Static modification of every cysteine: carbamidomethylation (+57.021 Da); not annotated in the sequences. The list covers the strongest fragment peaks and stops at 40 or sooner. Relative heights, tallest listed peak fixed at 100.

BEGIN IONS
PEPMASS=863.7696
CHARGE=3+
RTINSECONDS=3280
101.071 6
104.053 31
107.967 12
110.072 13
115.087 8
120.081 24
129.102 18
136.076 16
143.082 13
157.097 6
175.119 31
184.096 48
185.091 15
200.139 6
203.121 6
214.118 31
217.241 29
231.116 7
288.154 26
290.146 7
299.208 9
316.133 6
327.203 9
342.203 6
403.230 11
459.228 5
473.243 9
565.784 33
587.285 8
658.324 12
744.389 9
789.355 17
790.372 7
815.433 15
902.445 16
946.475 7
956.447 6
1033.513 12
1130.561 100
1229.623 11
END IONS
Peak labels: 175.119 y1 +R; 290.146 y2 +D; 403.230 y3 +I; 815.433 y7; 946.475 y8 +M; 1033.513 y9 +S; 1229.623 y11 +VP; 143.082 b2 +AA; 214.118 b3 +A; 327.203 b4 +L; 587.285 b6 +EM; 658.324 b7 +A; 789.355 b8 +M; 902.445 b9 +I; 1130.561 b10 +K[+100.0160]; 565.784 b10 2+; 115.087 a2; 299.208 a4; 157.097 internal PS-CO; 185.091 internal PS; 203.121 internal MV-CO; 231.116 internal MV; 316.133 internal PSM; 342.203 internal IK[+100.0160]; 459.228 internal K[+100.0160]MV; 473.243 internal MIK[+100.0160]; 101.071 imm(Q); 104.053 imm(M)
Proposed peptide: AAALEMAMIK[+100.0160]MVVPSMANQVIDR (secure)
Calculated mass: 2588.2835 Da; Mass error: +1.4 ppm; Share of listed intensity explained: 68%; Backbone bonds with an ion: 15 of 22; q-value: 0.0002; Protein match: Acyl-Coenzyme A dehydrogenase family, member 12 (Acad12, D3Z7X0); Taxon: Mus musculus; Residues whose order the peaks leave open: E5-M6, M11-V12, V13-P14, A17-V20

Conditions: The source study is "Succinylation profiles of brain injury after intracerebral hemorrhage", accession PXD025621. Species: Mus musculus. The sample: strain: C57BL/6; material: brain tissue; treatment: sham (saline injection); time: 3 days after surgery; extract: succinyllysine-enriched peptides. The digest was prepared with trypsin. The instrument was Q Exactive HF, and the fragmentation method was HCD.